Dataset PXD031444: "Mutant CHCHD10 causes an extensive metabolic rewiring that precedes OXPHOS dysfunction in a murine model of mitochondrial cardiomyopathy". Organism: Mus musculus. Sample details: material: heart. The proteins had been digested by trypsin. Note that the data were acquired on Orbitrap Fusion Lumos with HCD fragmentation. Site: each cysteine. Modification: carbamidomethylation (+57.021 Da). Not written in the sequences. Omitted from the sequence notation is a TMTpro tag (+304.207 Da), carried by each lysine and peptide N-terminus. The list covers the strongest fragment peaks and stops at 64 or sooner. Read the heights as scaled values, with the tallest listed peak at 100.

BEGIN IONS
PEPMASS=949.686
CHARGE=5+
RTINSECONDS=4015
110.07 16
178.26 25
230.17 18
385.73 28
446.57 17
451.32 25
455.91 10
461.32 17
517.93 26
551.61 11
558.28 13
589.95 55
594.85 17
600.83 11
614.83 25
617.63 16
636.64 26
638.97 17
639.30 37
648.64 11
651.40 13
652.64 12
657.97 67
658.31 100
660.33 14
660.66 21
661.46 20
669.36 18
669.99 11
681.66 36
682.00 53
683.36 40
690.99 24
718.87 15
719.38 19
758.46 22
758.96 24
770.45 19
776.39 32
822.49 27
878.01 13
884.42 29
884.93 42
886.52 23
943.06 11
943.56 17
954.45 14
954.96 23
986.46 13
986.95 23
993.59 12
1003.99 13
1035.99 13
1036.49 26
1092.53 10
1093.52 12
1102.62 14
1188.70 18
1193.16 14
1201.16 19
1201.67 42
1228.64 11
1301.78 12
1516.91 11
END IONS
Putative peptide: RPPDAGGCLHADTDM(+15.99)GVLCPTGCTLQQTLLNQERPIK
ID confidence: 0.99
Could also be: n/a
Theoretical neutral mass: 4743.3850 Da | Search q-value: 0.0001 | Protein match: Fibrinogen beta chain (Fgb, Q8K0E8) | Location: 78-114 | Organism: Mus musculus
Peak assignments:
imm. H	110.07
b4^2+	385.73
y1	451.32
b10^3+	455.91
b1	461.32
b12^3+	517.93
b13^3+	551.61
b8^2+	558.28
b14^3+	589.95
y7^2+	594.85
b9^2+	614.83
b15^3+	638.97
b15^3+ 13C	639.30
y8^2+	651.40
b16^3+	657.97
b16^3+ 13C	658.31
y3	661.46
b10^2+	683.36
b17^3+	690.99
b11^2+	718.87
b11^2+ 13C	719.38
y10^2+	758.46
y10^2+ 13C	758.96
b4	770.45
b12^2+	776.39
y11^2+	822.49
y12-NH3^2+	878.01
b14^2+	884.42
b14^2+ 13C	884.93
y12^2+	886.52
y13^2+	943.06
y13^2+ 13C	943.56
b16^2+	986.46
b16^2+ 13C	986.95
y14^2+	993.59
b17^2+	1035.99
b17^2+ 13C	1036.49
b18^2+	1092.53
y7	1188.70
y18^2+	1201.16
y18^2+ 13C	1201.67
b9	1228.64
y8	1301.78